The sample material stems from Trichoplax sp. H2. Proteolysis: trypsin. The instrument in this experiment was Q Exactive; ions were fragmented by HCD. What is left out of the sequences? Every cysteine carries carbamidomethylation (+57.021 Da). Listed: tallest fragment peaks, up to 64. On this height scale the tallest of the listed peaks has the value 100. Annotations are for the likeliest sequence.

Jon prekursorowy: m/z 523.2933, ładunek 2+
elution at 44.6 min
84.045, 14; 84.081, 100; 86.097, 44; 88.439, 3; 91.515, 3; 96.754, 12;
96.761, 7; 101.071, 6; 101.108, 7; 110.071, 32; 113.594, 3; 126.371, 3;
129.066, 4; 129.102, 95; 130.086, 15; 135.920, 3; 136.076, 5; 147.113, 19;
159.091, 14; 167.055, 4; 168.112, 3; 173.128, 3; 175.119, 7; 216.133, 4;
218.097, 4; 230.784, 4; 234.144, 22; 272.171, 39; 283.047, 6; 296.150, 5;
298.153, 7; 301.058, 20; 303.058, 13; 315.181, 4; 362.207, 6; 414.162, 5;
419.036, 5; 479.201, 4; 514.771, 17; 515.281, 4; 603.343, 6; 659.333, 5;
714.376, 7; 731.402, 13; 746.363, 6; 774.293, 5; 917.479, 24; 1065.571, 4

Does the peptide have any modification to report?
None to report.

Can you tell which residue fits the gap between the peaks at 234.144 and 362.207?
A residue mass of 128.059, that of glutamine (Q), matches the observed gap of 128.063.

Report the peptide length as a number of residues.
8 amino acid residues.

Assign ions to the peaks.
immonium Q-NH3: 84.05
immonium K-NH3: 84.08
immonium L/I: 86.10
immonium Q: 101.07
a1+: 101.11
y1-H2O+: 129.10
y1-NH3+: 130.09
y1+: 147.11
immonium W: 159.09
y2-H2O+: 216.13
y2+: 234.14
b2-NH3+: 298.15
b2+: 315.18
y3+: 362.21
parent-NH3++: 514.77
y5+: 603.34
y6-NH3+: 714.38
y6+: 731.40
y7+: 917.48

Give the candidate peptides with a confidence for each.
KWQQLQSK
Chance of being right: 99%

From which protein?
Pre-mRNA-processing-splicing factor 8 (TRIADDRAFT_59099, B3S4I7, Trichoplax adhaerens), residues 22 to 29.

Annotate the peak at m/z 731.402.
The ion y6+ accounts for m/z 731.402: the last 6 residues (QQLQSK), charge 1+.

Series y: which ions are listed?
y1, y2, y3, y5, y6 and y7.

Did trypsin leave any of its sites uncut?
1 in total, after K1.